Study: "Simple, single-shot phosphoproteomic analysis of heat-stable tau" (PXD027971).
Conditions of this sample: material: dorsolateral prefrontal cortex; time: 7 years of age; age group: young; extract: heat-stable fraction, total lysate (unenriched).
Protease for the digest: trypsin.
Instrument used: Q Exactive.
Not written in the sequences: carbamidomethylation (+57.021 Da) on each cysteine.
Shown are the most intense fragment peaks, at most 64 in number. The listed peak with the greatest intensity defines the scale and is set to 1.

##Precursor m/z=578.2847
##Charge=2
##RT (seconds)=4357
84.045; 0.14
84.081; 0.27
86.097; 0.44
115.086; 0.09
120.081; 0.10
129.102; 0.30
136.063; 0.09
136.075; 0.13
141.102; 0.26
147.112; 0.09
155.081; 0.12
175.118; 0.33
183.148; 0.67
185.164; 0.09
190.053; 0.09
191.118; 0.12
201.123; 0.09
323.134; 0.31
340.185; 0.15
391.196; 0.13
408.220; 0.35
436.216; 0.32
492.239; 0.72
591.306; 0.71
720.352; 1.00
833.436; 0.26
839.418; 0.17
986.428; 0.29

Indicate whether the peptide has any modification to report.
Yes, the following: cyclisation to pyroglutamate on the N-terminus.

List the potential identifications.
[-17.0265]-QNPIEVTSER
Estimated probability: 99%

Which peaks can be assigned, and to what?
84.045 a1; 86.097 L/I immonium; 175.118 y1; 201.123 int VT; 323.134 b3; 340.185 int PIE; 391.196 y3; 408.220 y7-18^2+; 436.216 b4; 492.239 y4; 591.306 y5; 720.352 y6; 833.436 y7

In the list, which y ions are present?
y1, y3, y4, y5, y6 and y7.

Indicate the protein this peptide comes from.
TSC22 domain family protein 1 (TSC22D1, A0A1D5RDM4, Macaca mulatta), residues 451 to 460 (other genes whose proteins hold it: 1).

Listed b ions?
b3 and b4.